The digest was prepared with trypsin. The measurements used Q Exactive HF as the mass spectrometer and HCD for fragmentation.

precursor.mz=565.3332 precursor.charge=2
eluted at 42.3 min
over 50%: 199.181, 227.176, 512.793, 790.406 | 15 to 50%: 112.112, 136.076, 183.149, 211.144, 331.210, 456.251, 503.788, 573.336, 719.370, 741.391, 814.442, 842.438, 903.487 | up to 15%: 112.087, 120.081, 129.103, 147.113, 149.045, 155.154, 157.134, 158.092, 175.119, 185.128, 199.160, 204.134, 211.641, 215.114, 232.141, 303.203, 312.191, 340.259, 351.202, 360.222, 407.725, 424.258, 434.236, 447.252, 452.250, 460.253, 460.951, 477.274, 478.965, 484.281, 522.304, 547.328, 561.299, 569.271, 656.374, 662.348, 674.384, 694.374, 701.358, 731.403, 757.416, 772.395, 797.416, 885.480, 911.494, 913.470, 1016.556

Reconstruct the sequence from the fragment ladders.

Precursor m/z 565.3332, charge 2+, neutral mass 1128.652 Da.

y series (read from the C-terminus; start 19.018, water plus a proton):
y1 147.113: +128.095 = K
y2 204.134: +57.021 = G
y3 303.203: +99.069 = V
y4 360.222: +57.019 = G
y5 447.252: +87.030 = S
y6 561.299: +114.047 = N
y7 662.348: +101.049 = T
y8 719.370: +57.022 = G
y9 790.406: +71.036 = A
y10 903.487: +113.081 = L/I
The last y ion falls 226.17 short of MH+, which corresponds to possibly L/I + L/I

The b ions, taken from the N-terminus, build up from a proton (1.007):
b2 227.176: +226.169 = possibly L/I + L/I
b3 340.259: +113.083 = L/I

These steps get as far as (226.169 Da)LAGTNSGVGK, leaving the gaps open. Each L may be isoleucine.

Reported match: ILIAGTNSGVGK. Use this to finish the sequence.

- IL: calculated 226.168, observed 226.169
The whole peptide comes to 1128.650 Da, against 1128.652 measured.

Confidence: secure, 99%
Matched peaks: 129.10 y1-H2O, 147.11 y1, 199.18 a2, 204.13 y2, 227.18 b2, 303.20 y3, 340.26 b3, 360.22 y4, 447.25 y5, 452.25 y10++, 561.30 y6, 662.35 y7, 701.36 y8-H2O, 719.37 y8, 772.40 y9-H2O, 790.41 y9, 885.48 y10-H2O, 903.49 y10